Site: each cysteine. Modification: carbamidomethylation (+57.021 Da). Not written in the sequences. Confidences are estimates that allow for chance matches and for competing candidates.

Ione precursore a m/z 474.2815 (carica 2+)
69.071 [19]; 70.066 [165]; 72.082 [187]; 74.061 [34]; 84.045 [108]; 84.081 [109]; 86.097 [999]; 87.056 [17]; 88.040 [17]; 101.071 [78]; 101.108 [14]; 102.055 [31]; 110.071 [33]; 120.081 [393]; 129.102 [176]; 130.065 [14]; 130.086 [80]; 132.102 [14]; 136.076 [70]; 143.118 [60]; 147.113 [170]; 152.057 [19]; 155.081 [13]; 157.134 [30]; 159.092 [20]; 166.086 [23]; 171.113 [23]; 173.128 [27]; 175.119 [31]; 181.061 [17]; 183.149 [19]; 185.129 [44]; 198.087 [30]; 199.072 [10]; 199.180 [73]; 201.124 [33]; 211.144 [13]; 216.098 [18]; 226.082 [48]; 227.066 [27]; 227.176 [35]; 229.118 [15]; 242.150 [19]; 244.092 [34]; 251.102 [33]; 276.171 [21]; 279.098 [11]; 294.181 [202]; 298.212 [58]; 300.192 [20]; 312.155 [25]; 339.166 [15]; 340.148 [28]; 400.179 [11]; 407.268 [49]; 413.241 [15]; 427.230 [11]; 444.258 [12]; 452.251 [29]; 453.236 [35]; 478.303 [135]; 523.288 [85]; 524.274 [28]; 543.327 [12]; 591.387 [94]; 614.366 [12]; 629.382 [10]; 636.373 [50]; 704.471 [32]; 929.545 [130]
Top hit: QDILAIFK
Conf.: almost certain
Could also be: none
Mods: none | Elemental formula: C45H74N10O12 | Calculated monoisotopic mass: 946.5488 Da | Precursor error: -0.3 ppm | Explained intensity: 74% | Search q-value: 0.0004 | Protein match: ADP-ribosylation factor GTPase-activating protein 3 (Arfgap3, Q9D8S3) | Protein positions: 7-14 | Organism: Mus musculus | Measured neutral mass: 946.548 Da
Fragment annotation: immonium Q-NH3 at 84.045, immonium K-NH3 at 84.081, immonium L/I at 86.097, immonium D at 88.040, a1 at 101.071, immonium K at 101.108, immonium F at 120.081, y1-H2O at 129.102, y1-NH3 at 130.086, y1 at 147.113, int. LA-CO at 157.134, int. LA at 185.129, int. IL-CO at 199.180, int. DI-CO at 201.124, a2 at 216.098, b2-H2O at 226.082, b2-NH3 at 227.066, int. IL at 227.176, int. DI at 229.118, b2 at 244.092, y2-H2O at 276.171, y2 at 294.181, int. ILA at 298.212, b3-H2O at 339.166, b3-NH3 at 340.148, y3 at 407.268, int. DILA at 413.241, b4-H2O at 452.251, b4-NH3 at 453.236, y4 at 478.303, b5-H2O at 523.288, b5-NH3 at 524.274, y5 at 591.387, b6-H2O at 636.373, y6 at 704.471

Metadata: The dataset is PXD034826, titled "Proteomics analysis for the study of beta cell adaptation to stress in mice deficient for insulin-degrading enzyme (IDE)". The biological source of the sample is Mus musculus. Experimental condition: strain: NOD; material: pancreatic islets. Digestion was done with trypsin. Acquired on timsTOF. Peaks come from MaxQuant's processed lists, in which most multiply charged fragments are given as 1+.